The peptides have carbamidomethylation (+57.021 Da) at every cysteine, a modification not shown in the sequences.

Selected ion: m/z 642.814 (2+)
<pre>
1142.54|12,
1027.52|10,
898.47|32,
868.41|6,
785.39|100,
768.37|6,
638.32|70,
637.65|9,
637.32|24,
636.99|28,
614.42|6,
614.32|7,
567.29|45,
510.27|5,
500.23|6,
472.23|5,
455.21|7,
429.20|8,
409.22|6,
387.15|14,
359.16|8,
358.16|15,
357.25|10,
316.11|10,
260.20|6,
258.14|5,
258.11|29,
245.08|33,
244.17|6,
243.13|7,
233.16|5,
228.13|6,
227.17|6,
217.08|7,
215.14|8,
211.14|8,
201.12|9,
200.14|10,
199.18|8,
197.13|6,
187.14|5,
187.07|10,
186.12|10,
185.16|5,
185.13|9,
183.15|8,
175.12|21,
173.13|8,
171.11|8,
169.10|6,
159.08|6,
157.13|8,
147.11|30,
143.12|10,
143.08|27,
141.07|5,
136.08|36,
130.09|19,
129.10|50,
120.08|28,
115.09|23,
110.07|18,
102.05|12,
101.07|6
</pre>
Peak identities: 175.12 y1+ +R; 409.22 y3+ +YA; 510.27 y4+ +T; 567.29 y5+ +G; 638.32 y6+ +A; 785.39 y7+ +F; 898.47 y8+ +L; 1027.52 y9+ +E; 1142.54 y10+ +D; 143.08 b2+ +AA; 258.11 b3+ +D; 387.15 b4+ +E; 500.23 b5+ +L; 768.37 y7-NH3+; 115.09 a2+; 359.16 a4+; 141.07 int. GT-H2O; 159.08 int. GT; 187.07 int. AD; 215.14 int. EL-CO; 217.08 int. DE-CO; 243.13 int. EL; 245.08 int. DE; 316.11 int. ADE; 358.16 int. DEL; 429.20 int. ADEL; 102.05 imm. E; 120.08 imm. F; 136.08 imm. Y
Ranking: {"AADELFAGTYAR": "high, 99%"}
Modifications: none
Formula: C57H85N15O19
Bond coverage: 9 of 11

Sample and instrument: Digestion protease: trypsin. Spectra from Q Exactive Plus, fragmentation method HCD.